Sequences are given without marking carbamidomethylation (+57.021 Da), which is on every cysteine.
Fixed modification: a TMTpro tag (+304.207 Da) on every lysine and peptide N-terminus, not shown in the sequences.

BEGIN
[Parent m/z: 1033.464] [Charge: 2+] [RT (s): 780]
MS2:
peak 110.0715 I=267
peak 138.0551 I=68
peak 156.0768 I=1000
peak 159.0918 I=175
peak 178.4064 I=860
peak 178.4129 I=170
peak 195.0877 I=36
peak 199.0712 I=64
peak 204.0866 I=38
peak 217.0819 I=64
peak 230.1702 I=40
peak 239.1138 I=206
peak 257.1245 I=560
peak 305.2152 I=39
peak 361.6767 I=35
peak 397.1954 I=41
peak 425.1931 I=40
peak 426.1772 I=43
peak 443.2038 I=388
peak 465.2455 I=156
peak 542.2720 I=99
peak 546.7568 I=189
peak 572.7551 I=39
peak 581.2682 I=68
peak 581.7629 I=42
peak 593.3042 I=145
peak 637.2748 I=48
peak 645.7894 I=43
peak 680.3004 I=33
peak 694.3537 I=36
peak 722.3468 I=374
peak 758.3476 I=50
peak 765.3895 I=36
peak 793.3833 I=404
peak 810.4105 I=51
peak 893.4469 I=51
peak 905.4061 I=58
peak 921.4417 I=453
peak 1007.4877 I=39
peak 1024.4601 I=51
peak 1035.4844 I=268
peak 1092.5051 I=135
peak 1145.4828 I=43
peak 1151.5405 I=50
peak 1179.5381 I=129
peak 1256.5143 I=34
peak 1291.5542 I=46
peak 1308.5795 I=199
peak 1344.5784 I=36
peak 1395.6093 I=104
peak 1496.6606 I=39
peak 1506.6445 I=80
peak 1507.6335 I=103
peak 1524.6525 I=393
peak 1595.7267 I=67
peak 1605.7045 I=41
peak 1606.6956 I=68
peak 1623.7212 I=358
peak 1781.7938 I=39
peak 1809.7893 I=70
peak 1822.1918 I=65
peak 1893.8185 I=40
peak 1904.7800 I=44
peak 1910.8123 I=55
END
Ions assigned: 156.0768: y1, 257.1245: y2, 443.2038: y3, 542.2720: y4, 758.3476: y6, 1145.4828: y10, 637.2748: y11++, 1344.5784: y12, 465.2455: b1, 593.3042: b2, 722.3468: b3, 793.3833: b4, 921.4417: b5, 1035.4844: b6, 1092.5051: b7, 1179.5381: b8, 1308.5795: b9, 1395.6093: b10, 1524.6525: b11, 1623.7212: b12, 1809.7893: b13, 239.1138: y2-H2O, 425.1931: y3-H2O, 1256.5143: y11-NH3, 1291.5542: b9-NH3, 1506.6445: b11-H2O, 1507.6335: b11-NH3, 1605.7045: b12-H2O, 1606.6956: b12-NH3, 1893.8185: b14-NH3, 694.3537: a3, 765.3895: a4, 893.4469: a5, 1007.4877: a6, 1151.5405: a8, 1496.6606: a11, 1595.7267: a12, 1024.4601: p-H2O++, 199.0712: internal-SE-H2O, 217.0819: internal-SE, 110.0715: immonium H, 159.0918: immonium W, 305.2152: cleaved tag
Possible sequences:
1) CQEAQNGSESEVWTH (99%)
PTMs: only the fixed ones; Elemental formula: C79[13C]7H129N23[15N]2O32S; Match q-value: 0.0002; Taxon: Homo sapiens; Precursor neutral mass: 2064.913 Da; Residues whose order the peaks leave open: none

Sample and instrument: Derived from Homo sapiens. Cleavage enzyme: trypsin. Instrument: Orbitrap Fusion Lumos; fragmentation: HCD.